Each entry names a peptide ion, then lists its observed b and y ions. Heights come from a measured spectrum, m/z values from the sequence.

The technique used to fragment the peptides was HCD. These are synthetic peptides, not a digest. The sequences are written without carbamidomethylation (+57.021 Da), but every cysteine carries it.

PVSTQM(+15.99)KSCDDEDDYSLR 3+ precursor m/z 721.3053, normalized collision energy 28
```
{175.12, 43} "y1+"
{197.13, 299} "b2+"
{284.16, 79} "b3+"
{288.20, 10} "y2+"
{375.24, 45} "y3+"
{385.21, 20} "b4+"
{438.22, 7} "b8++"
{513.27, 30} "b5+"
{518.23, 26} "b9++"
{538.30, 146} "y4+"
{575.75, 56} "b10++"
{633.26, 66} "b11++"
{644.24, 12} "y10++"
{653.33, 92} "y5+"
{660.30, 11} "b6+"
{697.78, 10} "b12++"
{751.81, 67} "y12++"
{755.30, 37} "b13++"
{768.35, 113} "y6+"
{812.81, 41} "b14++"
{825.32, 68} "y13++"
{889.35, 49} "y14++"
{897.39, 97} "y7+"
{939.88, 116} "y15++"
{983.39, 999} "y16++"
{1012.42, 104} "y8+"
{1032.93, 143} "y17++"
{1127.45, 57} "y9+"
{1287.48, 44} "y10+"
{1374.51, 68} "y11+"
{1502.61, 9} "y12+"
```

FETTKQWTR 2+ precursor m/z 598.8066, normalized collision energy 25
```
{175.12, 99} "y1+"
{276.17, 71} "y2+"
{277.12, 429} "b2+"
{359.70, 34} "y5++"
{378.17, 97} "b3+"
{410.23, 62} "y6++"
{460.75, 999} "y7++"
{462.25, 175} "y3+"
{479.21, 32} "b4+"
{525.27, 307} "y8++"
{590.30, 959} "y4+"
{607.31, 46} "b5+"
{718.40, 207} "y5+"
{735.37, 66} "b6+"
{819.45, 275} "y6+"
{920.49, 537} "y7+"
{1022.49, 29} "b8+"
{1049.54, 33} "y8+"
```

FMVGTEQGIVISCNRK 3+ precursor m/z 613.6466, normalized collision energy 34
```
{147.11, 683} "y1+"
{279.12, 597} "b2+"
{303.21, 73} "y2+"
{438.74, 111} "y7++"
{523.79, 67} "y9++"
{577.29, 164} "y4+"
{652.34, 158} "y11++"
{664.32, 769} "y5+"
{702.87, 164} "y12++"
{731.38, 426} "y13++"
{777.40, 719} "y6+"
{780.91, 358} "y14++"
{846.43, 86} "y15++"
{876.47, 999} "y7+"
{963.46, 83} "b9+"
{989.56, 126} "y8+"
{1046.58, 513} "y9+"
{1174.64, 211} "y10+"
{1175.61, 109} "b11+"
```

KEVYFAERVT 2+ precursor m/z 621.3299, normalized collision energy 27
```
{120.07, 13} "y1+"
{219.13, 8} "y2+"
{258.14, 140} "b2+"
{357.21, 288} "b3+"
{375.24, 75} "y3+"
{492.76, 9} "y8++"
{504.28, 104} "y4+"
{512.27, 187} "b8++"
{520.28, 141} "b4+"
{561.80, 273} "b9++"
{575.31, 341} "y5+"
{667.34, 102} "b5+"
{722.38, 620} "y6+"
{738.38, 48} "b6+"
{867.42, 38} "b7+"
{885.45, 915} "y7+"
{984.51, 999} "y8+"
{1023.53, 13} "b8+"
{1113.56, 799} "y9+"
{1122.59, 10} "b9+"
```

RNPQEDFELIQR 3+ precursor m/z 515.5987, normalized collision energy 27
```
{175.12, 150} "y1+"
{184.61, 8} "b3++"
{208.63, 42} "y3++"
{248.63, 71} "b4++"
{265.18, 86} "y4++"
{271.15, 287} "b2+"
{303.18, 372} "y2+"
{313.16, 74} "b5++"
{329.70, 10} "y5++"
{368.20, 19} "b3+"
{370.67, 124} "b6++"
{403.23, 65} "y6++"
{416.26, 783} "y3+"
{444.20, 70} "b7++"
{496.26, 405} "b4+"
{508.73, 117} "b8++"
{529.35, 999} "y4+"
{565.27, 41} "b9++"
{621.81, 4} "b10++"
{625.31, 193} "b5+"
{637.82, 21} "y10++"
{658.39, 638} "y5+"
{740.33, 745} "b6+"
{805.46, 226} "y6+"
{887.40, 211} "b7+"
{920.48, 127} "y7+"
{1016.44, 290} "b8+"
{1049.53, 60} "y8+"
{1129.53, 73} "b9+"
{1242.61, 5} "b10+"
```

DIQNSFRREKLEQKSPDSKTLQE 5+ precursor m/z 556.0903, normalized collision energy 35
```
{148.06, 999} "y1+"
{229.12, 184} "b2+"
{276.12, 59} "y2+"
{459.23, 116} "y8++"
{502.75, 34} "y9++"
{506.27, 49} "b12+++"
{591.65, 90} "b14+++"
{620.66, 153} "b15+++"
{637.83, 259} "b10++"
{639.34, 52} "y16+++"
{653.01, 57} "b16+++"
{691.36, 164} "b17+++"
{705.38, 136} "y6+"
{758.90, 107} "b12++"
{807.42, 102} "y20+++"
{822.93, 84} "b13++"
{834.44, 92} "b21+++"
{886.97, 83} "b14++"
{917.46, 152} "y8+"
```

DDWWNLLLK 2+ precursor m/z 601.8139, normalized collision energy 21
```
{147.11, 244} "y1+"
{231.06, 182} "b2+"
{260.20, 239} "y2+"
{373.28, 135} "y3+"
{417.14, 344} "b3+"
{486.36, 94} "y4+"
{486.79, 665} "y7++"
{544.30, 23} "y8++"
{600.41, 432} "y5+"
{603.22, 86} "b4+"
{786.49, 999} "y6+"
{830.35, 58} "b6+"
{943.43, 92} "b7+"
{972.57, 273} "y7+"
{1056.51, 78} "b8+"
```

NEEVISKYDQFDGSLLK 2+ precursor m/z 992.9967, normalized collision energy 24
```
{147.11, 326} "y1+"
{244.09, 362} "b2+"
{260.20, 280} "y2+"
{373.14, 679} "b3+"
{472.20, 999} "b4+"
{517.33, 601} "y5+"
{585.29, 287} "b5+"
{632.36, 161} "y6+"
{672.32, 142} "b6+"
{757.40, 187} "y13++"
{779.43, 137} "y7+"
{806.93, 249} "y14++"
{871.45, 279} "y15++"
{907.49, 191} "y8+"
{919.94, 117} "b16++"
{963.48, 332} "b8+"
{1022.52, 302} "y9+"
{1078.51, 228} "b9+"
{1185.58, 657} "y10+"
{1313.67, 259} "y11+"
{1353.63, 93} "b11+"
{1400.71, 789} "y12+"
{1468.66, 271} "b12+"
{1513.79, 312} "y13+"
```

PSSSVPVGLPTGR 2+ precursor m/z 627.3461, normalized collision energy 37
```
{175.12, 113} "y1+"
{185.09, 165} "b2+"
{232.14, 21} "y2+"
{272.12, 89} "b3+"
{359.16, 163} "b4+"
{430.24, 204} "y4+"
{458.22, 21} "b5+"
{543.32, 25} "y5+"
{600.35, 113} "y6+"
{699.41, 51} "y7+"
{796.47, 999} "y8+"
{895.54, 41} "y9+"
{982.57, 38} "y10+"
{1069.60, 85} "y11+"
{1156.63, 84} "y12+"
```

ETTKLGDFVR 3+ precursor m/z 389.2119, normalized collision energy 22
```
{137.60, 12} "y2++"
{175.12, 182} "y1+"
{211.13, 259} "y3++"
{231.10, 32} "b2+"
{268.64, 124} "y4++"
{274.19, 669} "y2+"
{297.16, 43} "y5++"
{353.70, 155} "y6++"
{373.19, 21} "b7++"
{417.75, 510} "y7++"
{421.26, 910} "y3+"
{468.27, 999} "y8++"
{518.79, 207} "y9++"
{536.28, 678} "y4+"
{593.30, 826} "y5+"
{706.39, 326} "y6+"
{834.48, 12} "y7+"
```